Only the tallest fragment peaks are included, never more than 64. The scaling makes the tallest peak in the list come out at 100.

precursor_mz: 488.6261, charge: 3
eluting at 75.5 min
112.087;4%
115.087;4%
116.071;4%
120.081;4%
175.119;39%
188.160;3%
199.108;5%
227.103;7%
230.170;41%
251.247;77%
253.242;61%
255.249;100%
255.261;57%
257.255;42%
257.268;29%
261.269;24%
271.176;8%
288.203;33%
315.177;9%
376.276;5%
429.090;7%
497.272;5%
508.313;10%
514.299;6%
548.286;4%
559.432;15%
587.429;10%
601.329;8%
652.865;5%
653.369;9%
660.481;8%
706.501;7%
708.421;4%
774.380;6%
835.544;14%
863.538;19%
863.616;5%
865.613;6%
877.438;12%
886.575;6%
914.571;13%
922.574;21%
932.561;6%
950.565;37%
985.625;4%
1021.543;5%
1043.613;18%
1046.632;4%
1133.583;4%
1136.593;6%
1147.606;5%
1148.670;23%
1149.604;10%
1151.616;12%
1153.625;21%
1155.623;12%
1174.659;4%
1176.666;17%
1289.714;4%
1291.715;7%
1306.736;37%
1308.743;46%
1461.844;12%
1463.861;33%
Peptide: (+229.16)-K(+229.16)FESPELR, probability 99%
Molecular formula: C61[13C]8H112N14[15N]2O18; Calculated mass: 1462.8550 Da; Intensity explained: 34%; Backbone bonds with an ion: 5 of 7; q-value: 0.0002; Order not fixed by the main ion series: F2-E3, P5-E6
Assignments: [(112.087, "imm R-NH3"), (120.081, "imm F"), (175.119, "y1"), (230.170, "whole tag"), (271.176, "y2-NH3"), (288.203, "y2"), (497.272, "y4-NH3"), (514.299, "y4"), (559.432, "a1"), (587.429, "b1"), (601.329, "y5"), (706.501, "a2"), (835.544, "a3"), (863.538, "b3"), (877.438, "y7"), (922.574, "a4"), (932.561, "b4-H2O"), (950.565, "b4"), (1148.670, "a6"), (1176.666, "b6"), (1463.861, "precursor")]

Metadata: Sample organism: Cyprinodon variegatus. Sample conditions: run type: fraction series; material: liver; sex: male; TMT mix: 5 ethinyl estradiol 100 ng/L pools and 5 solvent control (DMSO) pools; time: 7 days exposure. The sample was digested using trypsin. Data acquired on LTQ Orbitrap Elite.